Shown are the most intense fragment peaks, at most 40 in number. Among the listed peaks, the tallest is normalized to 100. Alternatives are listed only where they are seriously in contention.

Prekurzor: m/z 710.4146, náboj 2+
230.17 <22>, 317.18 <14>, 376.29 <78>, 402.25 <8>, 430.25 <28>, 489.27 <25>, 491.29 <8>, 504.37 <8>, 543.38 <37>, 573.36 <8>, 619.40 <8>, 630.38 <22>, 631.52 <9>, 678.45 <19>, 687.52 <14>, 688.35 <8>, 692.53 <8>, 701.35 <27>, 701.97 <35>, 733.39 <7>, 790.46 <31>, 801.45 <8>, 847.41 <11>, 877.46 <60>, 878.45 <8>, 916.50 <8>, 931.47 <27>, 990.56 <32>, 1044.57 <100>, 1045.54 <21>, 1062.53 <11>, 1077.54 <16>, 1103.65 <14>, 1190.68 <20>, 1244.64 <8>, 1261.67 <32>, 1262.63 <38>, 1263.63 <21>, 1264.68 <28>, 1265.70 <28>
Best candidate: [+229.1629]-SLLSGNQDK[+229.1629]
Posterior probability: 99%
Formula: C55[13C]8H108N14[15N]2O20
Monoisotopic mass: 1418.8135 Da
Mass error: +0.8 ppm
Intensity explained: 59%
Bonds covered: 8 of 8
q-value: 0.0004
Protein match: Microtubule-associated protein (Map4, A0A0G2JFH2)
Neutral mass: 1418.815 Da
Order taken from the database: none
Peak annotations: 1044.57 is b8; 376.29 is y1; 877.46 is y6; 543.38 is b3; 990.56 is y7; 790.46 is y5; 430.25 is b2; 701.35 is precursor-H2O^2; 630.38 is b4; 1045.54 is b8 13C; 1103.65 is y8; 687.52 is b5; 317.18 is b1; 631.52 is b4 13C; 801.45 is b6; 491.29 is y2; 878.45 is y6 13C; 619.40 is y3; 402.25 is a2; 688.35 is b5 13C; 733.39 is y4

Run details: Sample source (organism): Mus musculus. The proteins were cleaved with trypsin. Run on Orbitrap Fusion Lumos, fragmented with CID. Low-resolution MS/MS; allow 0.5 m/z on fragment masses.